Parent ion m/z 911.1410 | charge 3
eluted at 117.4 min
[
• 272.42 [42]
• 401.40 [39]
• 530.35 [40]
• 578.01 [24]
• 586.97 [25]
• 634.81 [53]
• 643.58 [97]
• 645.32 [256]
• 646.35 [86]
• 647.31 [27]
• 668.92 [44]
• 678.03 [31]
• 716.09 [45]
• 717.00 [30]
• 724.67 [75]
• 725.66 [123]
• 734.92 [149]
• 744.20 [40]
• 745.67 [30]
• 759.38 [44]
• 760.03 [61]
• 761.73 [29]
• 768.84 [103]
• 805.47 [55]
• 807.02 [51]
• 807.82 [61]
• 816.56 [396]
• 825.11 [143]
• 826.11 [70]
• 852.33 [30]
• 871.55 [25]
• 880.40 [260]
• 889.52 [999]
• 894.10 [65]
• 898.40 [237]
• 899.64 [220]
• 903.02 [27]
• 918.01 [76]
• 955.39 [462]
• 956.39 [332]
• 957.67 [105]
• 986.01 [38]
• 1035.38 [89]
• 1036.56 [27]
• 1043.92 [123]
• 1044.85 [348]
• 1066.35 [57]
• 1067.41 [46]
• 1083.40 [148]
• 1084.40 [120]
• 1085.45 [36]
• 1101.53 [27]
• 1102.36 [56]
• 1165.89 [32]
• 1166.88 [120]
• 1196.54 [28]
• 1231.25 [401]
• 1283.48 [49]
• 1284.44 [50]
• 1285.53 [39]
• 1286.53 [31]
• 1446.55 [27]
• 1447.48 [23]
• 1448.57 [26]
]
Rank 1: SDK(+229.16)QQLGSVIYSIQGPGVDEEPR
Confidence: confident, 99%
Other possibilities: none
Theoretical neutral mass: 2730.4027 Da
Error: -0.6 ppm
Matched intensity: 40%
Bonds covered: 11 of 22
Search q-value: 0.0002
Neutral mass: 2730.401 Da
Residues whose order the peaks leave open: S1-Q5, L6-V9, P16-G17, E20-R23
Ion assignments: 955.39 is y9; 816.56 is b5; 956.39 is y9 isotope; 645.32 is y5; 898.40 is y8; 1083.40 is y10; 825.11 is b13 2+; 1043.92 is b18 2+; 1084.40 is y10 isotope; 768.84 is b12 2+; 643.58 is b10 2+; 1035.38 is b18-H2O 2+ or b18-NH3 2+; 646.35 is y5 isotope; 1283.48 is y12; 530.35 is y4; 744.20 is y6; 1196.54 is y11; 1446.55 is y13; 1101.53 is b19 2+; 586.97 is b9 2+; 1447.48 is y13 isotope

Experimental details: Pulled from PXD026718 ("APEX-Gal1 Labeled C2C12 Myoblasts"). The sample originates from Mus musculus. Lysate methanol-precipitated, dissolved in urea, reduced with TCEP, alkylated with iodoacetamide, biotinylated proteins enriched on streptavidin beads, trypsin digested, TMT labeled and pooled; EASY PepMap RSLC C18 nanoLC on Orbitrap Fusion Tribrid. Sample conditions: strain: C2C12; material: myoblast cells; treatment: APEX-galectin-1 proximity labeling; extract: streptavidin enrichment of biotinylated proteins. The peptides result from digestion with trypsin. MS instrument: Orbitrap Fusion | fragmentation: CID. The fragment scans are low resolution (about ±0.5 m/z).